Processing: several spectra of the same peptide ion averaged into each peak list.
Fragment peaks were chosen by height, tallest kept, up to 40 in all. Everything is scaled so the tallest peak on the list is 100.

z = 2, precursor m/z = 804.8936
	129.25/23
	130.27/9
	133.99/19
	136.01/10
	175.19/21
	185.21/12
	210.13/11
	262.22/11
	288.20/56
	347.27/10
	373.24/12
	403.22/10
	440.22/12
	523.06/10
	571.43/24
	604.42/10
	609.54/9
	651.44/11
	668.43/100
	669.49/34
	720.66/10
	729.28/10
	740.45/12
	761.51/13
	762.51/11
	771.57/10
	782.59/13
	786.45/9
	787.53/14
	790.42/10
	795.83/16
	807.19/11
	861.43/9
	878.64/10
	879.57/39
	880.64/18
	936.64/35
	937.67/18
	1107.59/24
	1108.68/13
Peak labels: 175.19: y1, 185.21: a2, 288.20: y2, 373.24: b3, 403.22: y3, 440.22: y8 2+, 571.43: y5, 651.44: y6-NH3, 668.43: y6, 669.49: y6 isotope, 782.59: y7, 795.83: parent-H2O 2+, 879.57: y8, 880.64: y8 isotope, 936.64: y9, 937.67: y9 isotope, 1107.59: y11, 1108.68: y11 isotope
Possible sequences:
- VLC(+57.02)EGNGPNPPADLR - 0.99
Mods: carbamidomethylation on C3 | Calculated mass: 1607.7726 Da | Share of listed intensity explained: 65%

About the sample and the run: Organism: Zea mays. Peptides were fragmented with HCD. Low-resolution MS/MS; allow 0.5 m/z on fragment masses.